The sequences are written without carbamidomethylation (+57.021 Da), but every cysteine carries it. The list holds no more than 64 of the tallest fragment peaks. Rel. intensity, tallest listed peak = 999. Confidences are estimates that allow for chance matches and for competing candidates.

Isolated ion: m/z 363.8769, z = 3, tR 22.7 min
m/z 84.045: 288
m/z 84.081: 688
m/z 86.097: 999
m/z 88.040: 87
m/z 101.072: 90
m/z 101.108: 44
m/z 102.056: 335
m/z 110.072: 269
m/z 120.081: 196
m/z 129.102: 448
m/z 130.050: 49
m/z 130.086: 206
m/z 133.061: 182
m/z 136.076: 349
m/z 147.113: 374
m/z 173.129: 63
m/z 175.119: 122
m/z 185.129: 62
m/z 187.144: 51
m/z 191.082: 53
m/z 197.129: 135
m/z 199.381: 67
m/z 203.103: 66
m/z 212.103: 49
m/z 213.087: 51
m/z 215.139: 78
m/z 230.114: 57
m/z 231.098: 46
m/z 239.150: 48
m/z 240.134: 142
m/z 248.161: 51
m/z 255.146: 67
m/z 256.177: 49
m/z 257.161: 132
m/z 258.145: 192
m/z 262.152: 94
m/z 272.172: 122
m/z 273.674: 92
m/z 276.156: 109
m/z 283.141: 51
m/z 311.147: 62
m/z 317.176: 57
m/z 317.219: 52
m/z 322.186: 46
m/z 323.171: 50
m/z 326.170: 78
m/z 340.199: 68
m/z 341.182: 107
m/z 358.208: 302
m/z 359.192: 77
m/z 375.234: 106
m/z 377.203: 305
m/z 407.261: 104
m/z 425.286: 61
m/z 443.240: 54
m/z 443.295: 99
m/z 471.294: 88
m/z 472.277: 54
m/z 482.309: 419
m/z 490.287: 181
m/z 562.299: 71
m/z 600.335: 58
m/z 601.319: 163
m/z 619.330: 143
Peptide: KQTIELTEK (99%)
PTMs: none
Mass error: +1.0 ppm
Cleavages seen: 7 of 8
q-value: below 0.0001
Order not shown by the fragments: K1-Q2
Marked peaks:
y1 147.11
y2 276.16
y3 377.20
y4 490.29
y5 619.33
b2 257.16
b3 358.21
b4 471.29
b5 600.34
y1-H2O 129.10
y1-NH3 130.09
y2-H2O 258.15
y3-H2O 359.19
y4-H2O 472.28
y5-H2O 601.32
b2-H2O 239.15
b2-NH3 240.13
b2-H2O^2 120.08
b3-H2O 340.20
b3-NH3 341.18
a1 101.11
a4 443.30
internal TI-CO 187.14
internal TI-H2O 197.13
internal TE-CO 203.10
internal QT-H2O 212.10
internal TE-H2O 213.09
internal TI 215.14
internal QT 230.11
internal TE 231.10
imm(E-H2O) 84.05
imm(K-NH3) 84.08
imm(L/I) 86.10
imm(Q) 101.07
imm(E) 102.06

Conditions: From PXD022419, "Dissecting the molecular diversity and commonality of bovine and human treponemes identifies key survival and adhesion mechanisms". Experimental condition: organism: Treponema phagedenis; material: cell pellet. Proteins were digested with trypsin. Mass spectrometer used: Q Exactive.